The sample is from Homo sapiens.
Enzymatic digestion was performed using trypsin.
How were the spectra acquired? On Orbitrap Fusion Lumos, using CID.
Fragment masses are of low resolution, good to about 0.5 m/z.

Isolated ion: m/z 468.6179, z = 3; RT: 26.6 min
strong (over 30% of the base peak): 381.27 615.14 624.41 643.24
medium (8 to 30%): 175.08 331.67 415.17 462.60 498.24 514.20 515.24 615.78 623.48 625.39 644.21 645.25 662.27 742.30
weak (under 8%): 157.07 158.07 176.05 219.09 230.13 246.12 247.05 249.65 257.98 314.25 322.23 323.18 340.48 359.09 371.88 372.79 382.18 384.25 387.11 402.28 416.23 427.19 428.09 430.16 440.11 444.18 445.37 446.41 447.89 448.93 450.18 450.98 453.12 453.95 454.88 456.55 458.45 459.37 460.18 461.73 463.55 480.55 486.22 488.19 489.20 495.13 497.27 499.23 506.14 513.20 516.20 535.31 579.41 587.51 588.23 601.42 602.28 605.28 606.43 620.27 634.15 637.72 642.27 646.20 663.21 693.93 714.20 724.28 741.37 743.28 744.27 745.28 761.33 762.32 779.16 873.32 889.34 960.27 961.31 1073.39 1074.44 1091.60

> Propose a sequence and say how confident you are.
[+229.1629]-GQVEVFALRR (almost certain)

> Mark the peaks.
175.08 [y1], 444.18 [y3], 515.24 [y4], 662.27 [y5], 331.67 [y5²⁺], 761.33 [y6], 381.27 [y6²⁺], 415.17 [b2], 514.20 [b3], 643.24 [b4], 742.30 [b5], 889.34 [b6], 1073.39 [b8], 615.14 [b9²⁺], 427.19 [y3-NH3], 498.24 [y4-NH3], 645.25 [y5-NH3], 462.60 [precursor-H2O³⁺], 416.23 [b2 13C], 428.09 [y3-NH3 13C], 499.23 [y4-NH3 13C], 516.20 [y4 13C], 644.21 [b4 13C], 646.20 [y5-NH3 13C], 663.21 [y5 13C], 743.28 [b5 13C], 762.32 [y6 13C], 1074.44 [b8 13C]

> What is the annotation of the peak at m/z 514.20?
The signal at m/z 514.20 corresponds to b3, namely the first 3 residues (GQV), charge 1+.